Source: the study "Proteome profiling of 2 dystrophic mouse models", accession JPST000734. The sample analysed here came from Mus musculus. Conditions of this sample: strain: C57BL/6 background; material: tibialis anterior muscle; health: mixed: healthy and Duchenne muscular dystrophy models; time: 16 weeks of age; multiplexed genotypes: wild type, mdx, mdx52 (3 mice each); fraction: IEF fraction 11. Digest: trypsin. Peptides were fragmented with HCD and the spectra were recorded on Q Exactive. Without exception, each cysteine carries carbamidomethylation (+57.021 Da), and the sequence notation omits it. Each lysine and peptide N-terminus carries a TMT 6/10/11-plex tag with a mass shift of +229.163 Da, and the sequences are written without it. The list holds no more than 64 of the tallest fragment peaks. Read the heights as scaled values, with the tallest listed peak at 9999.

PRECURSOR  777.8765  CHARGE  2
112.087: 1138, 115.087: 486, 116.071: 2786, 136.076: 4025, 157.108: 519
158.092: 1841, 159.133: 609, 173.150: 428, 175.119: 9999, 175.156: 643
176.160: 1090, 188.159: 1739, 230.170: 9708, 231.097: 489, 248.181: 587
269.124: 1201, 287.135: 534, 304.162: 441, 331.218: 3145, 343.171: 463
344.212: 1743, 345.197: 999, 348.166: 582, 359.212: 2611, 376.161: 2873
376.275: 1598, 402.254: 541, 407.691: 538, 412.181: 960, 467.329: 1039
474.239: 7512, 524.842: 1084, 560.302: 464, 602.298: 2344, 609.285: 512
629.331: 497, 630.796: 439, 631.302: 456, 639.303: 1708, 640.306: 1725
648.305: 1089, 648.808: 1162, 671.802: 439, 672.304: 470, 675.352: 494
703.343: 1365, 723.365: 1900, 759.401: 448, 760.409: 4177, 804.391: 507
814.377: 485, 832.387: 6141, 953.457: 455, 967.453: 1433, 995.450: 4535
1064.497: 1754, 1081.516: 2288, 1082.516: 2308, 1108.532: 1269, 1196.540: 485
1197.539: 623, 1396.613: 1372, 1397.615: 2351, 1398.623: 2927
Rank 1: EDQTEYLE(+14.02)ER, probability 0.90
Modified residues: methylation on E8; Elemental formula: C63[13C]4H104N15[15N]O26; Calculated mass: 1553.7412 Da; Precursor error: -1.8 ppm; Explained intensity: 63%; Backbone bonds with an ion: 9 of 9; Measured neutral mass: 1553.738 Da; Order not fixed by the main ion series: none
Fragment ions:
112.087 imm(R-NH3)
136.076 imm(Y)
157.108 y1-H2O
158.092 y1-NH3
175.119 y1
230.170 cleaved tag
231.097 int. TE
287.135 y2-NH3
304.162 y2
331.218 a1
359.212 b1
474.239 b2
560.302 y4
602.298 b3
675.352 a4
703.343 b4
723.365 y5
804.391 a5
814.377 b5-H2O
832.387 b5
953.457 y7
967.453 a6
995.450 b6
1064.497 y8-NH3
1081.516 y8
1082.516 y8 iso1
1108.532 b7
1196.540 y9
1197.539 y9 iso1